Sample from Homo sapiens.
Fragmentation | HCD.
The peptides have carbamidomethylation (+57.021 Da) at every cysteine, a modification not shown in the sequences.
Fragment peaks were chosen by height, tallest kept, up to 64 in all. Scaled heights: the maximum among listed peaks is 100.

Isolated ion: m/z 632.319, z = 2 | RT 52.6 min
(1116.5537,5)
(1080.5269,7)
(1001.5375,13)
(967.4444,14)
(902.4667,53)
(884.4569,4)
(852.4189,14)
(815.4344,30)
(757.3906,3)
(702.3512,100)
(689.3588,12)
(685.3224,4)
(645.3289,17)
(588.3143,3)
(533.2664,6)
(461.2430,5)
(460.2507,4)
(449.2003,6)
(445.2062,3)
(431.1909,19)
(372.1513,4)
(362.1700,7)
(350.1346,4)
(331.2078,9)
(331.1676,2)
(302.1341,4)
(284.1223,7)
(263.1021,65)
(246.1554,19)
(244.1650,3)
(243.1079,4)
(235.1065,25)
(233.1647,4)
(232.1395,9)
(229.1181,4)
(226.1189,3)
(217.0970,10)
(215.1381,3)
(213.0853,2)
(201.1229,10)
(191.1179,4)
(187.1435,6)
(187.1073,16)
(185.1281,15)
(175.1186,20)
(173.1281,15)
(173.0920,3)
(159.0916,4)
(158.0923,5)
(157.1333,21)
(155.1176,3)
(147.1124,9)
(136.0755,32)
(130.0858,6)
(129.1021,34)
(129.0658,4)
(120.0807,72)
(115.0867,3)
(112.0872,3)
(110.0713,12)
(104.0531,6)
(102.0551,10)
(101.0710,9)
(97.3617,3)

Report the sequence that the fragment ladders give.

Neutral precursor mass: 1262.623 Da, from m/z 632.319 at charge 2+.

We read the y series from the C-terminus, starting from water plus a proton (19.018):
y1 175.1186: +156.1008 = R
y2 232.1395: +57.0209 = G
y3 331.2078: +99.0683 = V
y4 460.2507: +129.0429 = E
y5 588.3143: +128.0636 = Q
y6 645.3289: +57.0146 = G
y7 702.3512: +57.0223 = G
y8 815.4344: +113.0832 = L/I
y9 902.4667: +87.0323 = S
y10 1001.5375: +99.0708 = V
y11 1116.5537: +115.0162 = D
The whole peptide (MH+) lies 147.08 above the last y ion, matching F

b series from the N-terminal end, starting value H+ (1.007):
b2 263.1021: +262.0948 = possibly D + F, or M + M
b3 362.1700: +99.0679 = V
b4 449.2003: +87.0303 = S

matched_peptide = FDVSIGGQEVGR; calculated_mass = 1262.626 Da. The steps do not tell L from I, so the letters chosen there are not shown by the ladders.

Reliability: 99%
Peak labels: 101.07 -> Q immonium | 102.06 -> E immonium | 112.09 -> R-NH3 immonium | 120.08 -> F immonium | 158.09 -> y1-NH3 | 173.13 -> internal SI-CO | 175.12 -> y1 | 187.11 -> internal VS | 201.12 -> internal SI | 229.12 -> internal EV | 232.14 -> y2 | 235.11 -> a2 | 243.11 -> internal GGQ | 263.10 -> b2 | 284.12 -> internal DVS-H2O | 302.13 -> internal DVS | 331.21 -> y3 | 362.17 -> b3 | 372.15 -> internal GGQE | 431.19 -> b4-H2O | 449.20 -> b4 | 460.25 -> y4 | 588.31 -> y5 | 645.33 -> y6 | 685.32 -> y7-NH3 | 702.35 -> y7 | 815.43 -> y8 | 884.46 -> y9-H2O | 902.47 -> y9 | 1001.54 -> y10 | 1116.55 -> y11